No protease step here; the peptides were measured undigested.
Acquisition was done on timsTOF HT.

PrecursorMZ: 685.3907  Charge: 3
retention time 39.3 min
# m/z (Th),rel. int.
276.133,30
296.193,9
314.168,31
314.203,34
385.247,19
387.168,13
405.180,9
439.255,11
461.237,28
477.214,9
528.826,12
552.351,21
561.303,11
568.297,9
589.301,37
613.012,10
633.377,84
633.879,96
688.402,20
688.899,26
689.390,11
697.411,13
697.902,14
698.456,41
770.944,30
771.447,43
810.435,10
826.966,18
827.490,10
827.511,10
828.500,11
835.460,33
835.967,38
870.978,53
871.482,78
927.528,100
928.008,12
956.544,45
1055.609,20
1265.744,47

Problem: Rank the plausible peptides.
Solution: TVLAEFQPLVEEPKNLVK
Match probability: 0.99

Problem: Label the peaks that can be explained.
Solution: y16++ 927.528, y11++ isotope 633.879, y11++ 633.377, y15++ isotope 871.482, y15++ 870.978, y11 1265.744, y8 956.544, y13++ isotope 771.447, y6 698.456, y14++ isotope 835.967, b3 314.203, y14++ 835.460, LAE internal 314.168, y13++ 770.944, FQ internal 276.133, LAEF internal 461.237, y12-NH3++ 688.899, PKNLV internal 552.351, y9 1055.609, y12-H2O++ 688.402, b4 385.247, EFQ-H2O internal 387.168, y12++ 697.411, PLVE internal 439.255, y7 isotope 828.500, y7 827.490, b3-H2O 296.193, EFQ internal 405.180, PLVEE internal 568.297

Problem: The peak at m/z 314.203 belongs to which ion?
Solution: At m/z 314.203: b3, corresponding to the first 3 residues (TVL), charge 1+.

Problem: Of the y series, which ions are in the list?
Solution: y6, y7, y8, y9, y11, y12, y13, y14, y15 and y16.

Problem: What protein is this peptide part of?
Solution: Albumin (Alb, P07724), residues 396 to 413.